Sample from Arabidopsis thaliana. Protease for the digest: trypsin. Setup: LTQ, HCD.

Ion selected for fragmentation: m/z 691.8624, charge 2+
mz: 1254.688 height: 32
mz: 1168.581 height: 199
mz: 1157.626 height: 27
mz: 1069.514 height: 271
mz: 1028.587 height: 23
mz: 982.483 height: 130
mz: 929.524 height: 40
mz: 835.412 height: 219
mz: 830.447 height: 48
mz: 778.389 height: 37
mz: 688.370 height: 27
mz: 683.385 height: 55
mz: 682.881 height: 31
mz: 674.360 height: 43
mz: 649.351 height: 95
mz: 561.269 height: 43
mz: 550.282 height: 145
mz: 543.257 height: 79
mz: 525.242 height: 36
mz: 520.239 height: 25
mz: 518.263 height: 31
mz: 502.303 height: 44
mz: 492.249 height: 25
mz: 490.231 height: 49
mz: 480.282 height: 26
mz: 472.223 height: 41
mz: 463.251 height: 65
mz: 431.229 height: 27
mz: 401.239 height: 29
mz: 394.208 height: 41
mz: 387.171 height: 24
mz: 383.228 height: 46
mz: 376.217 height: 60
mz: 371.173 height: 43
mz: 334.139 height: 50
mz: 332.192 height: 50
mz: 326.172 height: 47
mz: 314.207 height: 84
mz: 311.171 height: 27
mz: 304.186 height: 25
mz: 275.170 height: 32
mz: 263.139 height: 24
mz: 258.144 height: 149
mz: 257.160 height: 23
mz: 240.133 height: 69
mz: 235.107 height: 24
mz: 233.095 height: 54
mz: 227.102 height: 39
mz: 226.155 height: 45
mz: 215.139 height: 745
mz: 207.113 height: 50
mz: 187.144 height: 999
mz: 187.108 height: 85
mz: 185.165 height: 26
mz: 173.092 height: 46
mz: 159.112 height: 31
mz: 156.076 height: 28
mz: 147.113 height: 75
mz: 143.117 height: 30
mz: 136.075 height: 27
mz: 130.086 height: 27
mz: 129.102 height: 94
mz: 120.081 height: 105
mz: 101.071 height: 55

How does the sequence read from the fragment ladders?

From precursor m/z 691.8624 and charge 2+, the neutral mass comes to 1381.710 Da.

y series read C-terminus first; origin at water plus a proton (19.018):
y1 147.113: +128.095 = K
y2 275.170: +128.057 = Q
y3 376.217: +101.047 = T
y4 463.251: +87.034 = S
y5 550.282: +87.031 = S
y6 649.351: +99.069 = V
y7 778.389: +129.038 = E
y8 835.412: +57.023 = G
y9 982.483: +147.071 = F
y10 1069.514: +87.031 = S
y11 1168.581: +99.067 = V
Gap from the last y ion to MH+: 214.14 = a gap (could be L/I + T, in either order)

For the b series, read from the N-terminus and start from a proton (1.007):
b2 215.139: +214.132 = a gap (could be L/I + T, in either order)
b3 314.207: +99.068 = V
b4 401.239: +87.032 = S

Combined: <214.132>VSFGEVSSTQK. These steps give only the mass of each gap.

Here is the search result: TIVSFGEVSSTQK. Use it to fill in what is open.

- TI: calculated 214.132, observed 214.132
Total: 1381.709 Da calculated, 1381.710 Da from the precursor.

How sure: 99%
Annotated peaks: 147.113: y1 | 275.170: y2 | 376.217: y3 | 463.251: y4 | 550.282: y5 | 649.351: y6 | 778.389: y7 | 835.412: y8 | 982.483: y9 | 1069.514: y10 | 1168.581: y11 | 215.139: b2 | 314.207: b3 | 401.239: b4 | 129.102: y1-H2O | 130.086: y1-NH3 | 257.160: y2-H2O | 258.144: y2-NH3 | 383.228: b4-H2O | 187.144: a2 | 159.112: internal-VS-CO | 187.108: internal-VS | 207.113: internal-SF-CO | 235.107: internal-SF | 334.139: internal-FGE | 101.071: Q immonium | 120.081: F immonium
Likely also present: KPEVVAAWGIGQK/2 at m/z 691.89, with 226.155: b2 | 332.192: y3 | 830.447: y8 | 929.524: y9 | 1028.587: y10 | 1157.626: y11 | 1254.688: y12